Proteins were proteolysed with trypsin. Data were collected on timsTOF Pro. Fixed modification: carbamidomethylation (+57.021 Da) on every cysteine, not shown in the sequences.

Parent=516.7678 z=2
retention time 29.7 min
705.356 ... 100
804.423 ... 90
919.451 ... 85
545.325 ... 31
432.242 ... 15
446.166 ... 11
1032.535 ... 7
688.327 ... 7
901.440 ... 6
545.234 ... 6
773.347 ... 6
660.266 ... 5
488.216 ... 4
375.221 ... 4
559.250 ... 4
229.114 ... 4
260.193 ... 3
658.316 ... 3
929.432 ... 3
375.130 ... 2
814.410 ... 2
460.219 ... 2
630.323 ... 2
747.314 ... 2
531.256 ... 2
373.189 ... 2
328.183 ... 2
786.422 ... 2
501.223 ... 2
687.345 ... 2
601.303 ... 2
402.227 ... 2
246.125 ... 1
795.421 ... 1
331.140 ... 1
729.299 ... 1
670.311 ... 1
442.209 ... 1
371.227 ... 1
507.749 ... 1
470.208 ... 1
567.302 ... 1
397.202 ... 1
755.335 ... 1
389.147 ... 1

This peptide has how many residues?
9 residues.

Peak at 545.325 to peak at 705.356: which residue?
Measured gap 160.031 versus residue mass 160.031: a match to cysteine (C) with carbamidomethylation.

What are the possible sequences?
LDVCLGDLK
Match confidence: almost certain, 99%

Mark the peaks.
| m/z | ion |
|---|---|
| 229.114 | b2 |
| 260.193 | y2 |
| 328.183 | b3 |
| 331.140 | int(CLG) |
| 373.189 | int(VCL) |
| 375.130 | int(DVC) |
| 375.221 | y3 |
| 432.242 | y4 |
| 446.166 | int(CLGD) |
| 460.219 | y8 2+ |
| 470.208 | b4-H2O |
| 488.216 | b4 |
| 545.325 | y5 |
| 601.303 | b5 |
| 630.323 | a6 |
| 658.316 | b6 |
| 687.345 | y6-H2O |
| 688.327 | y6-NH3 |
| 705.356 | y6 |
| 755.335 | b7-H2O |
| 773.347 | b7 |
| 786.422 | y7-H2O |
| 804.423 | y7 |
| 901.440 | y8-H2O |
| 919.451 | y8 |
| 1032.535 | prec |

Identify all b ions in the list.
b2, b3, b4, b5, b6 and b7.